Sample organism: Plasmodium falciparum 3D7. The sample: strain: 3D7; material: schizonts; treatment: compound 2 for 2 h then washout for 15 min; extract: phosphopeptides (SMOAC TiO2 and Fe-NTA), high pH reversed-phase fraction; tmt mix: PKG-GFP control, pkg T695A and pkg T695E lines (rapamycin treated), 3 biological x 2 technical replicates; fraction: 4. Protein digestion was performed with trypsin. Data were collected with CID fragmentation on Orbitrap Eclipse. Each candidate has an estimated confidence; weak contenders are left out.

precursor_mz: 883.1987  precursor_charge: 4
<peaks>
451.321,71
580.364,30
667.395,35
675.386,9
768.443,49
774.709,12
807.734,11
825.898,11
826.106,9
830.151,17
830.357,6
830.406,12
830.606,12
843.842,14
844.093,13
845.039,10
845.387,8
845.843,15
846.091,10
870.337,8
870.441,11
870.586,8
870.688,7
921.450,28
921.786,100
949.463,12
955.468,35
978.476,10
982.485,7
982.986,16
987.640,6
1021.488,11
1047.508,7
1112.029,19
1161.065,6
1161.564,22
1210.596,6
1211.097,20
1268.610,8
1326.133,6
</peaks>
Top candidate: [TMTpro]-K[TMTpro]NSNT[Phospho]VDSSENVEEVVDNLTSEK[TMTpro] 35%; alternatively [TMTpro]-K[TMTpro]NS[Phospho]NTVDSSENVEEVVDNLTSEK[TMTpro] 35%; alternatively [TMTpro]-K[TMTpro]NSNTVDS[Phospho]SENVEEVVDNLTSEK[TMTpro] 10%; alternatively [TMTpro]-K[TMTpro]NSNTVDSS[Phospho]ENVEEVVDNLTSEK[TMTpro] 10%
Species: Plasmodium falciparum
Measured neutral mass: 3528.766 Da
Marked peaks under the best match:
y1	451.32
y4	768.44
y3	667.40
y2	580.36
b12(2+)+i	982.99
b7-H3PO4(2+)	675.39
b12(2+)	982.49
b16(2+)	1210.60
b15(2+)	1161.07